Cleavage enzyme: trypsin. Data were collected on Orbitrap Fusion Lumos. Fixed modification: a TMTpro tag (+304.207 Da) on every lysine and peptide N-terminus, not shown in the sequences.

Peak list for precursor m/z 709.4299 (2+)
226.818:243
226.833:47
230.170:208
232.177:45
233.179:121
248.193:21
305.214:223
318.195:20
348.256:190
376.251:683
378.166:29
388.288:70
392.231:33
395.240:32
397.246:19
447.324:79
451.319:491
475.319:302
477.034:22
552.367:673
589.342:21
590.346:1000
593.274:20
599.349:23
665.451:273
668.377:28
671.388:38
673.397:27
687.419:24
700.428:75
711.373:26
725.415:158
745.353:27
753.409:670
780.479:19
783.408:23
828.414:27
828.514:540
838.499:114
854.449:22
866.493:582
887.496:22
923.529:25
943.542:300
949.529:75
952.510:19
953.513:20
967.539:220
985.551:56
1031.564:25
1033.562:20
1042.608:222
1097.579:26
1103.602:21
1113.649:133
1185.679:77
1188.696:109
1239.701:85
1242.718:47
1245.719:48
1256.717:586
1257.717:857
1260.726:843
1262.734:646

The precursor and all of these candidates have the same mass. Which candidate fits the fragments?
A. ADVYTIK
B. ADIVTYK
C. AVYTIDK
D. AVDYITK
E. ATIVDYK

Answer: D
Compare the matched b and y ions: 9 for A, 4 for B, 7 for C, 12 for D and 4 for E.

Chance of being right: 99%
Explained peaks:
590.346 → b3
376.251 → b1
552.367 → y2
753.409 → b4
866.493 → b5
828.514 → y4
451.319 → y1
475.319 → b2
943.542 → y5
665.451 → y3
305.214 → intact tag
1042.608 → y6
967.539 → b6
348.256 → a1
725.415 → a4
838.499 → a5
447.324 → a2
949.529 → b6-18
700.428 → precursor-18^2
378.166 → VDY internal